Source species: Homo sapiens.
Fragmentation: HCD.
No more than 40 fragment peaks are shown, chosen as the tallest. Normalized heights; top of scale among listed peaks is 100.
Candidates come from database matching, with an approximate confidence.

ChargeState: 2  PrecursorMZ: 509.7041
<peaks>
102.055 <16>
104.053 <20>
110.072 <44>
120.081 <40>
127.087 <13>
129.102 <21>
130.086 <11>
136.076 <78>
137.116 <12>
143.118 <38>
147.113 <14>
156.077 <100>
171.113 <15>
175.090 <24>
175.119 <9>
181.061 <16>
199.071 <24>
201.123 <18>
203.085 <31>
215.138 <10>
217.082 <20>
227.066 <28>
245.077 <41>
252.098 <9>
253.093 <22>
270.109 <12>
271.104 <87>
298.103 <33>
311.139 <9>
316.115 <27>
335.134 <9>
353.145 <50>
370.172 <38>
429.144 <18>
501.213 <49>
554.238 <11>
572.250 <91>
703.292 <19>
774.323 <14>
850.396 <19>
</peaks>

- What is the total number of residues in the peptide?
  The peptide is 9 residues long.

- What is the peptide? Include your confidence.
  EDAMAMVDH
Confidence: confident

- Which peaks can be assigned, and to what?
  a1 = 102.055, Imm-M = 104.053, Imm-H = 110.072, y1 = 156.077, internal AM-CO = 175.090, internal AM = 203.085, a2 = 217.082, b2-H2O = 227.066, b2 = 245.077, y2-H2O = 253.093, y2 = 271.104, b3-H2O = 298.103, b3 = 316.115, y3 = 370.172, b4-H2O = 429.144, y4 = 501.213, y5-H2O = 554.238, y5 = 572.250, y6 = 703.292, y7 = 774.323

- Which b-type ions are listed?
  b2 and b3.